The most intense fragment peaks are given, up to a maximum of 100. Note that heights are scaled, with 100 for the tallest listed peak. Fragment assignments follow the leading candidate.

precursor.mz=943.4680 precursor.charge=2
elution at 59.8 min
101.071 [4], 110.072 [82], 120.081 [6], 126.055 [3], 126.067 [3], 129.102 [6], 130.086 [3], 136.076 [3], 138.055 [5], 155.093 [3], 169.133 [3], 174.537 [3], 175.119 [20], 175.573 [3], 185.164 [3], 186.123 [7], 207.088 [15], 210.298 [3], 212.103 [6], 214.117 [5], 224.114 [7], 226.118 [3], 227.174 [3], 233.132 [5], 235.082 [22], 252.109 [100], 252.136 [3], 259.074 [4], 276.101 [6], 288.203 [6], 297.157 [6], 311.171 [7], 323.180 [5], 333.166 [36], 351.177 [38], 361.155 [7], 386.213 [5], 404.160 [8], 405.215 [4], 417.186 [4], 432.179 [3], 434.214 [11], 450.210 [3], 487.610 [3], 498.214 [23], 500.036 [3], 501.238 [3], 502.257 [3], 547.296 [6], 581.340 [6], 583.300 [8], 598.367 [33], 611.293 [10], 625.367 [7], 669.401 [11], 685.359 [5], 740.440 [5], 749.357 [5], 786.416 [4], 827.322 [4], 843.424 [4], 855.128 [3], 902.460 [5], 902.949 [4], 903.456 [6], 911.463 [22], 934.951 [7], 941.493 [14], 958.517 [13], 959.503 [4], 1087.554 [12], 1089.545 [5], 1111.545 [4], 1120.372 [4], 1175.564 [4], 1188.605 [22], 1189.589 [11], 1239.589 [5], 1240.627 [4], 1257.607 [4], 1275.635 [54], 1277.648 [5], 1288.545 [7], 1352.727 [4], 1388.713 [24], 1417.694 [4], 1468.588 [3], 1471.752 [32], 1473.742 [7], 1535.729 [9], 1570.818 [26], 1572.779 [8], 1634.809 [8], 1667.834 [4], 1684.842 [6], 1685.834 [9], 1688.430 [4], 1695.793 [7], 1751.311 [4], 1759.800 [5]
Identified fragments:
ion	m/z
Imm-H	110.072
y1	175.119
int(NV-CO)	186.123
int(PN)	212.103
int(NV)	214.117
a2	224.114
b2-NH3	235.082
b2	252.109
y2	288.203
int(PNV)	311.171
a3	323.180
b3-H2O	333.166
b3	351.177
int(NVM[Oxidation])	361.155
b4-CH4SO	434.214
b4	498.214
b5-CH4SO	547.296
y5-NH3	581.340
a5	583.300
y5	598.367
b5	611.293
y6	669.401
y7	740.440
prec-CH4SO(2+)	911.463
prec-NH3(2+)	934.951
y8-NH3	941.493
y8	958.517
y9	1087.554
y10	1188.605
y11-H2O	1257.607
y11	1275.635
b11	1288.545
y12	1388.713
y13-CH4SO	1471.752
y13	1535.729
y14-CH4SO	1570.818
y14	1634.809
Best candidate: HNVM[Oxidation]ISTEW[Dioxidation]AAPNVLR
Match probability: 0.90
Mods: oxidation on M4 and dioxidation on W9
Elemental formula: C81H128N24O26S
Mass error: +3.3 ppm
Intensity explained: 71%
Bonds covered: 12 of 15
From protein: Methanethiol oxidase (SELENBP1, Q13228)
Position in protein: 196-211
Species: Homo sapiens
Neutral mass: 1884.921 Da
Order not shown by the fragments: H1-N2, P12-V14

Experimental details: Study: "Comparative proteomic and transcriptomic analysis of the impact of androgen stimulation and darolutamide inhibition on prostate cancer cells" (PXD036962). The sample was sourced from Homo sapiens. Androgen-sensitive VCaP prostate cancer cells were stimulated with the synthetic androgen R1881 and treated with the AR antagonist darolutamide, and profiled by label-free proteomics at two time points. The study compares protein responses with transcript responses to androgen stimulation and AR inhibition. Sample details: strain: VCaP; material: prostate cancer cell line. Enzyme used for proteolysis: trypsin. Instrument: Q Exactive Plus, HCD.